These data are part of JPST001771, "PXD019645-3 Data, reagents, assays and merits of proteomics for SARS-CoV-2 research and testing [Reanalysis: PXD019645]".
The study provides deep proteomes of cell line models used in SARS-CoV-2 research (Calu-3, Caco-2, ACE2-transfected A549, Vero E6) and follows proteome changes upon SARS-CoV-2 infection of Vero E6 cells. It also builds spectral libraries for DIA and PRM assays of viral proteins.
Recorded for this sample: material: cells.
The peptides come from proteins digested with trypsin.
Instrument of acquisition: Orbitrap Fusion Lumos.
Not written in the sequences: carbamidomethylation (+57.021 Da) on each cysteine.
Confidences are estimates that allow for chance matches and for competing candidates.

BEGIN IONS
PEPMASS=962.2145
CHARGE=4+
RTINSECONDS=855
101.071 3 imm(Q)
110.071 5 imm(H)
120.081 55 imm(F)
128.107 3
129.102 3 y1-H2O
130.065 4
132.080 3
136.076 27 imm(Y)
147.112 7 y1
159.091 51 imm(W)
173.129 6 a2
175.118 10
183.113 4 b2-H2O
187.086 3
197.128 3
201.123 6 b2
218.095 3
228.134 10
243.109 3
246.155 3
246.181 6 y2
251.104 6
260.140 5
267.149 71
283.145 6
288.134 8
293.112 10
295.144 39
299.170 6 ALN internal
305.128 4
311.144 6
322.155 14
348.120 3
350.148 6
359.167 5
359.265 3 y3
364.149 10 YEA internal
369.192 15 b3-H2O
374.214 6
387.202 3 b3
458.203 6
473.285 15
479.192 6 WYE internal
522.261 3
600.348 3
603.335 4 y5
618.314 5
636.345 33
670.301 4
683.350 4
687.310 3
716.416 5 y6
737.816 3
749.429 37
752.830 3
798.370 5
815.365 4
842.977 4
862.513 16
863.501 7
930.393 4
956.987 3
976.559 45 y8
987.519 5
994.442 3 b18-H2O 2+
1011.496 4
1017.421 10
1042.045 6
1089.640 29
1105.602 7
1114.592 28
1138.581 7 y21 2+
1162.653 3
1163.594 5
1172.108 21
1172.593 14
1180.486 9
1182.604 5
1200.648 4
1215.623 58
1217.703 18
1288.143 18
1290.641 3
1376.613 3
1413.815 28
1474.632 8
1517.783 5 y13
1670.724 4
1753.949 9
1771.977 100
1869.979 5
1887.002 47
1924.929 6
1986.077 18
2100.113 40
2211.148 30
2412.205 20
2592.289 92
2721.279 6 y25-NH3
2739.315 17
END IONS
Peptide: VTWYEALNMCSQSGGHLASVHNQNGQLFLEDIVK
Reliability: 90%
Next best: none close
Modifications: only the fixed ones; Intensity explained: 21%; Backbone bonds with an ion: 10 of 33; Residues the ladder does not order: V1-T2, Y4-S13, G14-H21, N22-Q26, L27-F28, E30-D31
Further peaks fit a co-eluting peptide: FFYSDQNVDSRDPVQLNLLYVQAR/3 at m/z 963.15, with y1 175.12, y2 246.16, b2 295.14, y3 374.21, b3 458.20, y4 473.29, y5 636.35, y6 749.43, y7 862.51, y9 1089.64, y10 1217.70, y12 1413.82, y15 1771.98, y16 1887.00, y17 1986.08, y18 2100.11